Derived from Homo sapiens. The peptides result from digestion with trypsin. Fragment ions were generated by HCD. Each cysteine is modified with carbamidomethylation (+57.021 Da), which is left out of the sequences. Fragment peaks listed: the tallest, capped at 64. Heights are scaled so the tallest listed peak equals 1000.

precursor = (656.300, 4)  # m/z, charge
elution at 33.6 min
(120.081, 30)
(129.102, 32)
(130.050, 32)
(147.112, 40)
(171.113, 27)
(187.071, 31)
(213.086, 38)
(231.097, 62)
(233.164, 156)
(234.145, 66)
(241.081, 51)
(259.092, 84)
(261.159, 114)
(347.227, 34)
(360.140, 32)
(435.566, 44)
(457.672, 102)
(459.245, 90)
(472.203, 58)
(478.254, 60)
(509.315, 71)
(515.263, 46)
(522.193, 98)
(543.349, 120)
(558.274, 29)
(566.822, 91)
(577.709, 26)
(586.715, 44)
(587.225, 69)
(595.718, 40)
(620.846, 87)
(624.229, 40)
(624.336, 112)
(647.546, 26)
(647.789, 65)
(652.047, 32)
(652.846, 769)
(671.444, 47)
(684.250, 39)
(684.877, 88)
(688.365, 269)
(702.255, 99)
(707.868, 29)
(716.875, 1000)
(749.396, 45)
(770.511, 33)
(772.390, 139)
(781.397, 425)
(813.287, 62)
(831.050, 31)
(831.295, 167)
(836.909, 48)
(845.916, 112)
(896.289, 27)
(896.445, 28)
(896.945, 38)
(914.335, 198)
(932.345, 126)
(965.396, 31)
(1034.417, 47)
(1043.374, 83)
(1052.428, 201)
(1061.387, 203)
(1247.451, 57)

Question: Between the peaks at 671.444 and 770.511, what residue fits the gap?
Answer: The step is 99.067; valine (V) has residue mass 99.068 and matches it.

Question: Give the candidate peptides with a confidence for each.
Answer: IGDGEDDETEEGAGDM(ox)SQVKPVLSK 99%

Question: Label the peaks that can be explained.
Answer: 147.112: y(1), 234.145: y(2), 347.227: y(3), 543.349: y(5), 671.444: y(6), 770.511: y(7), 566.822: y(10)^2+, 624.336: y(11)^2+, 652.846: y(12)^2+, 435.566: y(12)^3+, 688.365: y(13)^2+, 459.245: y(13)^3+, 716.875: y(14)^2+, 478.254: y(14)^3+, 781.397: y(15)^2+, 845.916: y(16)^2+, 896.445: y(17)^2+, 171.113: b(2), 472.203: b(5), 587.225: b(6), 702.255: b(7), 831.295: b(8), 932.345: b(9), 1061.387: b(10), 1247.451: b(12), 129.102: y(1)-H2O, 620.846: y(12)-CH4SO^2+, 684.877: y(14)-CH4SO^2+, 707.868: y(14)-H2O^2+, 749.396: y(15)-CH4SO^2+, 772.390: y(15)-H2O^2+, 836.909: y(16)-H2O^2+, 684.250: b(7)-H2O, 813.287: b(8)-H2O, 914.335: b(9)-H2O, 1043.374: b(10)-H2O, 652.047: p-NH3^4+, 187.071: int. GE, 213.086: int. ET-H2O, 231.097: int. ET, 241.081: int. EE-H2O, 259.092: int. EE, 360.140: int. ETE, 896.945: y(17)^2+ iso1